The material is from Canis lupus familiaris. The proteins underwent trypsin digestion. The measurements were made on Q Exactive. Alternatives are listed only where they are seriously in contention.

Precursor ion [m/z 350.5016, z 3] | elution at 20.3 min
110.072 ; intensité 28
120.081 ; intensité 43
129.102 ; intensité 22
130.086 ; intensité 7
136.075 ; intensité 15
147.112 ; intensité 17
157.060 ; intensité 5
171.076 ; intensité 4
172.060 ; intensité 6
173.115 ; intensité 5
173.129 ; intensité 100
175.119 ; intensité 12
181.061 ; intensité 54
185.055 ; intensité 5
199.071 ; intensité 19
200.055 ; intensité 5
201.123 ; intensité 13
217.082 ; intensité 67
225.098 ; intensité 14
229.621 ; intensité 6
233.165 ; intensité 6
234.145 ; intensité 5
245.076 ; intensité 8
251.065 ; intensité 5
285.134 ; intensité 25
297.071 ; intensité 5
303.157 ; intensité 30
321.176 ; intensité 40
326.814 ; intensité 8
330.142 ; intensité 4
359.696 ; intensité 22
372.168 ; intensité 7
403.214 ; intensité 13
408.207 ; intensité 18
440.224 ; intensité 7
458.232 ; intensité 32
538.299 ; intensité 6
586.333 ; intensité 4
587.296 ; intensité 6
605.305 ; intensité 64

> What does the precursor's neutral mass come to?
It comes to 1048.483 Da, via (m/z − 1.00728) × 3.

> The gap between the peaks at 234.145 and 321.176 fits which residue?
Observed 87.031, residue mass 87.032, matched to serine (S).

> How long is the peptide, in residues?
It contains 9 residues.

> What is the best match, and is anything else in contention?
DESLFHSSK 99%

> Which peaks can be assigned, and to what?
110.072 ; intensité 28 imm(H)
120.081 ; intensité 43 imm(F)
129.102 ; intensité 22 y(1)-H2O
130.086 ; intensité 7 y(1)-NH3
136.075 ; intensité 15 unknown
147.112 ; intensité 17 y(1)
157.060 ; intensité 5 unknown
171.076 ; intensité 4 unknown
172.060 ; intensité 6 unknown
173.115 ; intensité 5 unknown
173.129 ; intensité 100 internal SL-CO
175.119 ; intensité 12 unknown
181.061 ; intensité 54 unknown
185.055 ; intensité 5 unknown
199.071 ; intensité 19 unknown
200.055 ; intensité 5 unknown
201.123 ; intensité 13 internal SL
217.082 ; intensité 67 a(2)
225.098 ; intensité 14 internal HS
229.621 ; intensité 6 y(4)²⁺
233.165 ; intensité 6 unknown
234.145 ; intensité 5 y(2)
245.076 ; intensité 8 b(2)
251.065 ; intensité 5 unknown
285.134 ; intensité 25 internal FH
297.071 ; intensité 5 unknown
303.157 ; intensité 30 y(5)²⁺
321.176 ; intensité 40 y(3)
326.814 ; intensité 8 unknown
330.142 ; intensité 4 unknown
359.696 ; intensité 22 y(6)²⁺
372.168 ; intensité 7 internal FHS
403.214 ; intensité 13 y(7)²⁺
408.207 ; intensité 18 unknown
440.224 ; intensité 7 y(4)-H2O
458.232 ; intensité 32 y(4)
538.299 ; intensité 6 unknown
586.333 ; intensité 4 unknown
587.296 ; intensité 6 y(5)-H2O
605.305 ; intensité 64 y(5)

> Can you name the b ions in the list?
b2.

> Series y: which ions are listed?
y1, y2, y3, y4, y5, y6 and y7.